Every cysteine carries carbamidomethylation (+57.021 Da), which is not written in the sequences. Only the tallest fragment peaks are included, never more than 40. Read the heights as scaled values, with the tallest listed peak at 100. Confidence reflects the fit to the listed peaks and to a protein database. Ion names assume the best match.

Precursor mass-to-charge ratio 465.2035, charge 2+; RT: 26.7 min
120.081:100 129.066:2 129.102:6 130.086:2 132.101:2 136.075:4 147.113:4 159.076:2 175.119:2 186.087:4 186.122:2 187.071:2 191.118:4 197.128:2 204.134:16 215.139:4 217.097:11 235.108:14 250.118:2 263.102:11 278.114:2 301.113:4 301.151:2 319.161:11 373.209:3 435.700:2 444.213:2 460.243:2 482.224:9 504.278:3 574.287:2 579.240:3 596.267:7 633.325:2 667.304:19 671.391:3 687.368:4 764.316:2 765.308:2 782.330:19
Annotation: imm(F) (120.081); y6 (667.304); y7 (782.330); y2 (204.134); a2 (235.108); y3 (319.161); b2 (263.102); y4 (482.224); y5 (596.267); y1-H2O (129.102); imm(Y) (136.075); AN internal (186.087); DAN internal (301.113); y1 (147.113); y5-NH3 (579.240); y7-NH3 (765.308); y2-H2O (186.122); NY internal (278.114); y3-H2O (301.151); DA internal (187.071); DA-CO internal (159.076); y7-H2O (764.316); NY-CO internal (250.118); y1-NH3 (130.086)
Matches:
1. FDANYDGK 99%
Monoisotopic mass: 928.3927 Da | Error: -0.2 ppm | Intensity explained: 84% | Bond coverage: 7 of 7 | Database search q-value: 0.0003 | Residues whose order the peaks leave open: none

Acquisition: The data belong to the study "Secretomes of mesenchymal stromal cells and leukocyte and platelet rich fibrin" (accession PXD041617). Sample organism: Homo sapiens. Sample details: material: L-PRF conditioned medium; extract: conditioned medium, 3 kDa ultrafiltration. The protein sample was treated with trypsin for digestion. Mass spectrometer: LTQ Orbitrap Elite. Fragmentation method: HCD.